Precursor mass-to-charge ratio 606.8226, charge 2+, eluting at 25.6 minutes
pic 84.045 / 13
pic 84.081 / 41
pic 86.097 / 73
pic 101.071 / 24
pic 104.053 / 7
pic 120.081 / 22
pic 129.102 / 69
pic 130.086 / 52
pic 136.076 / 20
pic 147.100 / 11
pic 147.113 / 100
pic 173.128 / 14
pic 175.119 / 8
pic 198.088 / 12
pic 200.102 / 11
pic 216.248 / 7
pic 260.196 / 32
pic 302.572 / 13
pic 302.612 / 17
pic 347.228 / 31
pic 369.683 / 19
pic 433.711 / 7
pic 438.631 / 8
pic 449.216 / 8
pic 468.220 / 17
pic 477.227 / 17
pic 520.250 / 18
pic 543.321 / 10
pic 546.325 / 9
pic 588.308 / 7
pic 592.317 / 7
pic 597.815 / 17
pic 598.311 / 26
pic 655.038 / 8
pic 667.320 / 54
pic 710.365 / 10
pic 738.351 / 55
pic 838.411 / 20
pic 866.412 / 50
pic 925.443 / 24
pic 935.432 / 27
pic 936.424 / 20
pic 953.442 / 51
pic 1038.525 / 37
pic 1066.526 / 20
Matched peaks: 84.05: E-18 immonium, 84.08: K-17 immonium, 86.10: L/I immonium, 101.07: Q immonium, 120.08: F immonium, 129.10: y1-18, 130.09: y1-17, 136.08: Y immonium, 147.11: y1, 200.10: internal AQ, 260.20: y2, 347.23: y3, 369.68: b6^2+, 433.71: b7^2+, 449.22: b3, 468.22: b8-18^2+, 477.23: b8^2+, 520.25: b4, 546.33: y5, 597.82: p-18^2+, 598.31: p-17^2+, 667.32: b5, 710.37: a6, 738.35: b6, 866.41: b7, 935.43: b8-18, 936.42: b8-17, 953.44: b8, 1038.53: y9-18, 1066.53: b9
Possible identities:
#1 RYEAFAQSLK, 99%
Chemical formula: C55H85N15O16
Precursor error: +0.6 ppm
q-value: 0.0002
Protein match: Cell division control protein 48 (ASPBRDRAFT_59151, A0A1L9U660)
Location: 778-787
Observed mass: 1211.631 Da

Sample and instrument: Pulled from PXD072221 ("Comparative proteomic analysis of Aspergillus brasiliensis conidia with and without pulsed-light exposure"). Derived from Aspergillus brasiliensis CBS 101740. Conditions of this sample: strain: CBS 101740; material: conidia; treatment: untreated control; dose: 0 J/cm2. The protein sample was treated with trypsin for digestion. Instrument for these spectra: Q Exactive HF.